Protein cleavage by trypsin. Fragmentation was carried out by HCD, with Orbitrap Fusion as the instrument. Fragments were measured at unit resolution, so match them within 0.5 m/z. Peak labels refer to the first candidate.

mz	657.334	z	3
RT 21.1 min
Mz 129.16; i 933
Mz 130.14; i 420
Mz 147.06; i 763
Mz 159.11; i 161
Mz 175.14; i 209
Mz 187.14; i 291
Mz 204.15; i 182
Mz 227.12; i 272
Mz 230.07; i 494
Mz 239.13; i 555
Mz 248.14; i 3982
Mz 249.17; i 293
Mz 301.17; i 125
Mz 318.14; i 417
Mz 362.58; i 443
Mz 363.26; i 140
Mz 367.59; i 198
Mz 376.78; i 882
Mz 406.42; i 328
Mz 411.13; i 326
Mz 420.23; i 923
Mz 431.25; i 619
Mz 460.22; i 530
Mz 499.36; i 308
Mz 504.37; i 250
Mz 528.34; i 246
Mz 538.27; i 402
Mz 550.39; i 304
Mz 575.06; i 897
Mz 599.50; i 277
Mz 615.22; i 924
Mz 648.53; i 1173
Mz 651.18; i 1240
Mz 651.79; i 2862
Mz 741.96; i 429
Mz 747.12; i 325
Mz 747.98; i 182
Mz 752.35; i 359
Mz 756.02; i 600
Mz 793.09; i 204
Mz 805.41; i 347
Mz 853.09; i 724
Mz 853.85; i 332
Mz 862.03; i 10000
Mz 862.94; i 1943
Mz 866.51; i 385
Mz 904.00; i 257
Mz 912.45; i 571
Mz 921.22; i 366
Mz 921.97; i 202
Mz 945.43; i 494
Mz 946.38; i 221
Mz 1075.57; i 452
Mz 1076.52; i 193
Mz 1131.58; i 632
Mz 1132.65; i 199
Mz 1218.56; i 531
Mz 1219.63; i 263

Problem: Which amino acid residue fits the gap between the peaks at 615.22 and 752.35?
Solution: A gap of 137.13 fits histidine (H), residue mass 137.06.

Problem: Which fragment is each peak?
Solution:
y1 +K	147.06
y2 +T	248.14
y4 +PD	460.22
y8	945.43
y9 +W	1131.58
y10 +S	1218.56
b5	528.34
b6 +S	615.22
b7 +H	752.35
b7(2+)	376.78
b8(2+) +S	420.23
b13(2+)	756.02
b15(2+) +PD	862.03
b15(3+)	575.06
b16(2+) +T	912.45
y2-H2O	230.07
b2-NH3	227.12
b8-H2O(2+)	411.13
a1	129.16
prec-H2O(3+)	651.18
immonium W	159.11
y8 isotope	946.38
y9 isotope	1132.65
y10 isotope	1219.63

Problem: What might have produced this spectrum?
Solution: RSNGLSHSWSERIPDTK - almost certain

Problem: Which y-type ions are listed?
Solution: y1, y2, y4, y8, y9 and y10.